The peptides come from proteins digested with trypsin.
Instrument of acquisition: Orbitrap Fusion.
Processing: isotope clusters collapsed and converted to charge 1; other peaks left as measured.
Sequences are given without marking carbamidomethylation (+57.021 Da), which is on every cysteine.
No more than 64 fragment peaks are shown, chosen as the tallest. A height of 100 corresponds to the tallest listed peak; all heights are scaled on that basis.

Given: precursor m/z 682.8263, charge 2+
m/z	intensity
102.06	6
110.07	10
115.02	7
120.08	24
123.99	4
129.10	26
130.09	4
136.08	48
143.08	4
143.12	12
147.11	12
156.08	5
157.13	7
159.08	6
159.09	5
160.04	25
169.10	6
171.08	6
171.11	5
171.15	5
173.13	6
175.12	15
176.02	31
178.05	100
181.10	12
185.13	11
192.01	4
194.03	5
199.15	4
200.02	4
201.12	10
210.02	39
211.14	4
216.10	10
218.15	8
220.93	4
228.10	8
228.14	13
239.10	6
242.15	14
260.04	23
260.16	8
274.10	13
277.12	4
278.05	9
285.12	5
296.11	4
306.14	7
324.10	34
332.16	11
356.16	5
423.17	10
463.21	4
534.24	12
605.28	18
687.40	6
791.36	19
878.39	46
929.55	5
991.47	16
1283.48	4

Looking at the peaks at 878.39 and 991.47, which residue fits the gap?
The gap equals 113.08 and corresponds to leucine or isoleucine (L/I), which has a residue mass of 113.08.

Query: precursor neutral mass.
It is 1363.638 Da, since (m/z − 1.00728) × 2 gives that value.

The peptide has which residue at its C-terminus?
The residue is arginine (R).

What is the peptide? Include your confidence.
- GTSGALSWAAACGR [90%]

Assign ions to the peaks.
b2 159.08, Imm-W 159.09, y1 175.12, b3-18 228.10, b4-18 285.12, b5-18 356.16, y4 463.21, y5 534.24, y6 605.28, y7 791.36, y8 878.39, y9 991.47

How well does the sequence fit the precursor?
theoretical_mz=682.8224; error=+5.7 ppm.

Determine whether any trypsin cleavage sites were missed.
No missed sites.

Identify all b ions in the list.
b2.

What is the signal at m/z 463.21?
The ion at m/z 463.21 is y4, corresponding to the last 4 residues (ACGR), charge 1+.